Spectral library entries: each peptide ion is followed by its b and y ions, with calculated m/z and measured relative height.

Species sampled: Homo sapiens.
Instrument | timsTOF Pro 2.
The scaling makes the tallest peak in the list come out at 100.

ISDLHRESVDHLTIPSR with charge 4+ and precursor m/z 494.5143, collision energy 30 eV
(1253.65 | 15) y11
(1037.57 | 25) y9
(1037.54 | 9) b9
(938.51 | 11) y8
(887.96 | 34) y15^2+
(830.45 | 41) y14^2+
(823.48 | 30) y7
(773.91 | 40) y13^2+
(722.39 | 9) b6
(705.38 | 26) y12^2+
(686.42 | 46) y6
(645.32 | 24) b11^2+
(576.79 | 19) b10^2+
(573.34 | 100) y5
(519.29 | 3) y9^2+
(472.29 | 25) y4
(469.76 | 28) y8^2+
(426.22 | 17) b7^2+
(412.24 | 40) y7^2+
(359.20 | 31) y3
(262.15 | 22) y2

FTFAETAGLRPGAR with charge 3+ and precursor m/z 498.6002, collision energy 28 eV
(1098.60 | 1) y11
(1094.56 | 1) b10
(1027.56 | 2) y10
(898.52 | 3) y9
(797.47 | 4) y8
(726.44 | 2) y7
(673.86 | 29) y13^2+
(669.42 | 1) y6
(624.82 | 2) b12^2+
(623.34 | 100) y12^2+
(596.27 | 1) b5
(556.33 | 1) y5
(549.80 | 30) y11^2+
(514.29 | 22) y10^2+
(467.23 | 2) b4
(449.76 | 20) y9^2+
(400.23 | 17) y4
(399.24 | 8) y8^2+
(396.19 | 2) b3
(363.72 | 1) y7^2+
(303.18 | 2) y3
(249.12 | 4) b2
(246.16 | 1) y2

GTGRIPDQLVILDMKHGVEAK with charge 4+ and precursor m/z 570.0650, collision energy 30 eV
(1240.67 | 18) y11
(1150.66 | 10) b11
(1127.59 | 38) y10
(1110.61 | 4) y20^2+
(1037.57 | 22) b10
(1014.50 | 24) y9
(938.51 | 47) b9
(899.48 | 42) y8
(825.42 | 26) b8
(819.46 | 19) b15^2+
(768.44 | 9) y7
(726.92 | 25) y13^2+
(697.36 | 100) b7
(670.37 | 57) y12^2+
(640.34 | 25) y6
(620.84 | 30) y11^2+
(582.34 | 24) b6
(564.30 | 80) y10^2+
(519.29 | 39) b10^2+
(503.28 | 23) y5
(485.28 | 21) b5
(469.76 | 25) b9^2+
(450.24 | 65) y8^2+
(446.26 | 35) y4
(413.21 | 37) b8^2+
(384.72 | 28) y7^2+
(372.20 | 8) b4
(349.19 | 41) b7^2+
(347.19 | 41) y3
(218.15 | 31) y2

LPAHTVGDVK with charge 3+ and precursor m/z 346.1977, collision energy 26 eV
(826.44 | 22) y8
(791.40 | 42) b8
(755.40 | 28) y7
(619.36 | 21) b6
(618.35 | 72) y6
(517.30 | 86) y5
(419.24 | 17) b4
(418.23 | 100) y4
(413.72 | 53) y8^2+
(396.21 | 12) b8^2+
(378.21 | 64) y7^2+
(361.21 | 27) y3
(246.18 | 94) y2

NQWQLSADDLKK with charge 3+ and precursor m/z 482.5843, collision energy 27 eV
(1017.56 | 25) y9
(889.50 | 28) y8
(776.41 | 35) y7
(757.36 | 32) b6
(689.38 | 96) y6
(618.35 | 88) y5
(557.25 | 23) b4
(503.32 | 65) y4
(445.25 | 72) y8^2+
(429.19 | 100) b3
(388.71 | 49) y7^2+
(388.29 | 55) y3
(275.21 | 49) y2
(243.11 | 21) b2

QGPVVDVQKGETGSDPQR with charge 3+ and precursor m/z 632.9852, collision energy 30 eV
(1614.81 | 28) y15
(1074.52 | 38) y10
(946.42 | 49) y9
(889.40 | 26) y8
(884.94 | 50) y17^2+
(856.43 | 61) y16^2+
(807.91 | 27) y15^2+
(760.36 | 31) y7
(758.37 | 100) y14^2+
(708.84 | 50) y13^2+
(659.31 | 55) y6
(651.33 | 35) y12^2+
(602.29 | 39) y5
(601.79 | 60) y11^2+
(596.30 | 26) b6
(537.76 | 38) y10^2+
(400.23 | 46) y3
(380.68 | 65) y7^2+

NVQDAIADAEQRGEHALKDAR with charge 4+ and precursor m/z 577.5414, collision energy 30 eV
(996.52 | 42) y9
(983.49 | 27) y18^2+
(925.98 | 22) y17^2+
(890.46 | 44) y16^2+
(833.92 | 70) y15^2+
(810.46 | 43) y7
(798.40 | 46) y14^2+
(740.88 | 100) y13^2+
(712.36 | 28) b7
(705.37 | 56) y12^2+
(673.40 | 32) y6
(656.32 | 26) b12^2+
(641.33 | 42) b6
(640.84 | 34) y11^2+
(602.36 | 34) y5
(489.28 | 39) y4
(457.20 | 17) b4
(405.73 | 37) y7^2+
(361.18 | 22) y3
(342.18 | 33) b3
(246.16 | 53) y2

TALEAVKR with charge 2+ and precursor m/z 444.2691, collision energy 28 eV
(786.48 | 43) y7
(715.45 | 73) y6
(713.42 | 28) b7
(602.36 | 100) y5
(473.32 | 27) y4
(415.22 | 44) b4
(402.28 | 36) y3
(303.21 | 52) y2

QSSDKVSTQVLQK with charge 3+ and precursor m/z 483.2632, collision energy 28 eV
(902.53 | 53) y8
(833.40 | 34) b8
(803.46 | 53) y7
(716.43 | 38) y6
(660.36 | 56) y12^2+
(645.32 | 30) b6
(616.85 | 27) y11^2+
(615.38 | 32) y5
(573.33 | 73) y10^2+
(546.25 | 59) b5
(515.82 | 66) y9^2+
(487.32 | 44) y4
(417.20 | 37) b8^2+
(388.26 | 71) y3
(366.68 | 100) b7^2+
(275.17 | 48) y2

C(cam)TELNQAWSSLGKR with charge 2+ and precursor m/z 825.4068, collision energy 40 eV
(1388.73 | 29) y12
(1259.69 | 42) y11
(1177.49 | 8) b10
(1146.60 | 18) y10
(1032.56 | 66) y9
(1003.43 | 72) b8
(904.50 | 56) y8
(833.46 | 100) y7
(817.35 | 28) b7
(746.31 | 24) b6
(647.38 | 67) y6
(618.26 | 37) b5
(560.35 | 41) y5
(504.21 | 41) b4
(473.32 | 75) y4
(391.13 | 76) b3
(360.24 | 48) y3
(303.21 | 39) y2
(262.09 | 17) b2